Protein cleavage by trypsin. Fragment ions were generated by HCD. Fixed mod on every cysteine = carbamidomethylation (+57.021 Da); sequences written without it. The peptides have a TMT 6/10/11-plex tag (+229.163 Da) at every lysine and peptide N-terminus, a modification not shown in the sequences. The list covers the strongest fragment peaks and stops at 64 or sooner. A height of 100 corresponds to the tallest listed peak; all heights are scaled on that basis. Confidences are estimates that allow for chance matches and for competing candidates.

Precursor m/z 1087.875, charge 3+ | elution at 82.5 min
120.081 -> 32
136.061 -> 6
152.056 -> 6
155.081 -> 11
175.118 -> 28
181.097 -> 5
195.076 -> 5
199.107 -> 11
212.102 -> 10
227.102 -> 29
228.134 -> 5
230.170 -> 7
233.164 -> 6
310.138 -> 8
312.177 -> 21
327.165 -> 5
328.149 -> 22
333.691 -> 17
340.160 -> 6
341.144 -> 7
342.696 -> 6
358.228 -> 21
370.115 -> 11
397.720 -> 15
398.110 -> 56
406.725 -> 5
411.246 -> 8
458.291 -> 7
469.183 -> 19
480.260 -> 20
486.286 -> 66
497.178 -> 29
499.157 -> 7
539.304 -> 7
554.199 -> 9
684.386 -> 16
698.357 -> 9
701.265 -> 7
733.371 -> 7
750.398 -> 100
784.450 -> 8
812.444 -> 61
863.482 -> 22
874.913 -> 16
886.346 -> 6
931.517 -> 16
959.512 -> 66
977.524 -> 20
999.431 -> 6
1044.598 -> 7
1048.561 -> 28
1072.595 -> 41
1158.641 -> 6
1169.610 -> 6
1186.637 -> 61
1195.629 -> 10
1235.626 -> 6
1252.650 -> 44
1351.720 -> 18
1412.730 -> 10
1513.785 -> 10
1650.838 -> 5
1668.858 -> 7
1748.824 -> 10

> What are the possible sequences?
QQPTQFINPETPGY[Phospho]VGFANLPNQVHR
Confidence: confident, 98%

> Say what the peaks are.
imm. F (120.081); PG internal (155.081); y(1) (175.118); PT-H2O internal (181.097); PT internal (199.107); NP internal (212.102); PE internal (227.102); IN internal (228.134); intact tag (230.170); PET-H2O internal (310.138); y(2) (312.177); QPT internal (327.165); PET internal (328.149); PNQ internal (340.160); NPE internal (341.144); b(1) (358.228); PGY[Phospho] internal (398.110); y(3) (411.246); a(2) (458.291); b(2) (486.286); PGY[Phospho]V internal (497.178); TPGY[Phospho] internal (499.157); y(4) (539.304); PGY[Phospho]VG internal (554.199); b(4) (684.386); PGY[Phospho]VGF internal (701.265); y(6)-NH3 (733.371); y(6) (750.398); a(5) (784.450); b(5) (812.444); y(7) (863.482); y(15)²⁺ (874.913); a(6) (931.517); b(6) (959.512); y(8) (977.524); a(7) (1044.598); y(9) (1048.561); b(7) (1072.595); a(8) (1158.641); b(8)-NH3 (1169.610); b(8) (1186.637); y(10) (1195.629); y(11)-NH3 (1235.626); y(11) (1252.650); y(12) (1351.720); b(10) (1412.730); b(11) (1513.785); b(13)-NH3 (1650.838); y(15) (1748.824)